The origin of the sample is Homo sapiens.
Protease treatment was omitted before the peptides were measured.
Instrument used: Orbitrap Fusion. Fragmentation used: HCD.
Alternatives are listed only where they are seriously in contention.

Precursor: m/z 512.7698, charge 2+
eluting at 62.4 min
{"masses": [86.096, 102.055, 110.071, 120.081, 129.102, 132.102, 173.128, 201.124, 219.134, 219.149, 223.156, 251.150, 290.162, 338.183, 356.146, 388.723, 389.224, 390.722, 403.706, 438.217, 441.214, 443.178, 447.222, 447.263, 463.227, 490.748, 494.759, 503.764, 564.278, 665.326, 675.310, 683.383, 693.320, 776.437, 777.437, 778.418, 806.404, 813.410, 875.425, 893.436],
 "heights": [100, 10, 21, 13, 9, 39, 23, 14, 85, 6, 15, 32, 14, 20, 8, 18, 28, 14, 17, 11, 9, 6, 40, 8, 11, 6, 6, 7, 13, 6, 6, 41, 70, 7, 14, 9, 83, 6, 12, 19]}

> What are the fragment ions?
immonium L/I 86.096
y2 219.134
b7 806.404
b6 693.320
b8^2 447.222
y1 132.102
b2 251.150
immonium H 110.071
b3 338.183
b8 893.436
b7^2 403.706
a2 223.156
y2-18 201.124
b5 564.278
b8-18 875.425
b8-18^2 438.217
immonium E 102.055
internal PEE 356.146
p-18^2 503.764
b6-18 675.310
a6 665.326
internal SPEE 443.178

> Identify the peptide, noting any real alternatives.
HLSPEEISL
Estimated probability: 0.99